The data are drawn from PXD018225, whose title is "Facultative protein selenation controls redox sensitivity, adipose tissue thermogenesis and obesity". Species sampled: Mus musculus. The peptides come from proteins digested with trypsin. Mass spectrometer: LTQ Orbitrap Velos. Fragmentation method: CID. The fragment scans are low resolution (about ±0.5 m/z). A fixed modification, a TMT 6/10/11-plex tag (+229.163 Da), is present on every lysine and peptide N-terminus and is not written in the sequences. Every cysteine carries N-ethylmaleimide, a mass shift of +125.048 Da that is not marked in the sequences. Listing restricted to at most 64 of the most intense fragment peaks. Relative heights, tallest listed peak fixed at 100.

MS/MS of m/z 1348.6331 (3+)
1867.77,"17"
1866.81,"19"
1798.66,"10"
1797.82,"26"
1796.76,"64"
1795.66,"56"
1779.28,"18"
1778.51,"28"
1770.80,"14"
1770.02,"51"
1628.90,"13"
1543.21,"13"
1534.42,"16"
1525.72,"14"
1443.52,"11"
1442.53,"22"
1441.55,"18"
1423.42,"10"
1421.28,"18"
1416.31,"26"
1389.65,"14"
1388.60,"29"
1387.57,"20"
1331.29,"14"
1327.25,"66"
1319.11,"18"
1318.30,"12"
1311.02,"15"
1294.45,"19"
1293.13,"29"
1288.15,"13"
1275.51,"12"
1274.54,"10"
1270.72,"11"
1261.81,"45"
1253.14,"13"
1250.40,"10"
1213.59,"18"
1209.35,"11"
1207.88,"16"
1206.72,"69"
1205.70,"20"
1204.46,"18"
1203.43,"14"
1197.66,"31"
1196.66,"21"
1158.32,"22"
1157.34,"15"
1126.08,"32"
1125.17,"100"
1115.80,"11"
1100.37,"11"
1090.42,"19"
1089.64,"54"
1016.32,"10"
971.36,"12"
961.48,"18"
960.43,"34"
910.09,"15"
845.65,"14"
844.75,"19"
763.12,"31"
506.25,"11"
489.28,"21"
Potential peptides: {"GSDWLGDQDAIHYMTEQ(+0.98)APASVVELENYGMPFSR": "45%", "GSDWLGDQ(+0.98)DAIHYMTEQAPASVVELENYGMPFSR": "40%"}
Fragment assignments for the first candidate: 1125.17 = b18^2 | 1796.76 = y16 M+1 | 1795.66 = y16 | 1089.64 = b17^2 | 1770.02 = b30^2 | 960.43 = b7 | 763.12 = b12^2 | 1293.13 = b22-18^2 | 1778.51 = y31^2 | 1416.31 = b24^2 | 489.28 = b3 | 1387.57 = b11 | 1866.81 = y17 | 961.48 = b7 M+1 | 1421.28 = y25^2 | 1213.59 = y10 | 1441.55 = y12 | 1867.77 = y17 M+1 | 910.09 = b14^2 | 1203.43 = b9 | 1628.90 = y29^2 | 971.36 = y8 | 506.25 = y4 | 1100.37 = y9 | 1209.35 = b20^2 | 1274.54 = b10